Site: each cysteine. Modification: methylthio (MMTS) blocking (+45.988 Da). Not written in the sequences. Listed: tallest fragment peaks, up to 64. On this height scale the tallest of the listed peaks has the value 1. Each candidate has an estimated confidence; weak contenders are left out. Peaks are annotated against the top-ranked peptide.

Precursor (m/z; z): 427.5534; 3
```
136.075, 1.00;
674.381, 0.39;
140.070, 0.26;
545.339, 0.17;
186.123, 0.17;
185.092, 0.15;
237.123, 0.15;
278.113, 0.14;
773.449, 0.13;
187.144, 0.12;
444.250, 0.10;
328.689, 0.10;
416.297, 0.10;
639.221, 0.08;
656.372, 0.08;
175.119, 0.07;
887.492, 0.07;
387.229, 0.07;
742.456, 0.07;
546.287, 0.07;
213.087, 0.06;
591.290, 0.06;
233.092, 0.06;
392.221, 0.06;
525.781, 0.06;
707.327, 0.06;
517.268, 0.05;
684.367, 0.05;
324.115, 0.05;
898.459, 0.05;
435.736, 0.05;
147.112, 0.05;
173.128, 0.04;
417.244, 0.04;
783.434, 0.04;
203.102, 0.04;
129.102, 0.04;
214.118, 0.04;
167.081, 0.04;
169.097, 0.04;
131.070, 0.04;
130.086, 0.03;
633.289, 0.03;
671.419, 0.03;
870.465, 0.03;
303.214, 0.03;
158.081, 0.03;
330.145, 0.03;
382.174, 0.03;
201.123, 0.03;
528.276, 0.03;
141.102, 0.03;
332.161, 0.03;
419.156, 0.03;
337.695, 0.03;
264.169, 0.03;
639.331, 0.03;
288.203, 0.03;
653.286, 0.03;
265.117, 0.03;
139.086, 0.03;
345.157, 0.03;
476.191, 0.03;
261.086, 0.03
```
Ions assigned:
mz,ion
147.112,y1
303.214,y2
416.297,y3
545.339,y4
674.381,y5
337.695,y5²⁺
773.449,y6
387.229,y6²⁺
887.492,y7
444.250,y7²⁺
525.781,y8²⁺
129.102,y1-H2O
130.086,y1-NH3
264.169,y4-H2O²⁺
656.372,y5-H2O
328.689,y5-H2O²⁺
870.465,y7-NH3
435.736,y7-NH3²⁺
517.268,y8-NH3²⁺
213.087,b2-H2O
203.102,a2
186.123,internal NV-CO
214.118,internal NV
237.123,internal TY-CO
265.117,internal TY
278.113,internal YN
528.276,internal EELR
136.075,Y immonium
Top candidate: ETYNVEELRK (firm)
Modifications: none; Molecular formula: C55H89N15O20; Theoretical neutral mass: 1279.6408 Da; Error: -1.9 ppm; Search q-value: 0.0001; Taxon: Marchantia polymorpha; Measured neutral mass: 1279.638 Da; Order taken from the database: E1-T2

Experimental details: The sample was obtained from Marchantia polymorpha. Proteolysis was carried out with trypsin. The mass spectrometer used was Orbitrap Exploris 480, with HCD as the fragmentation method.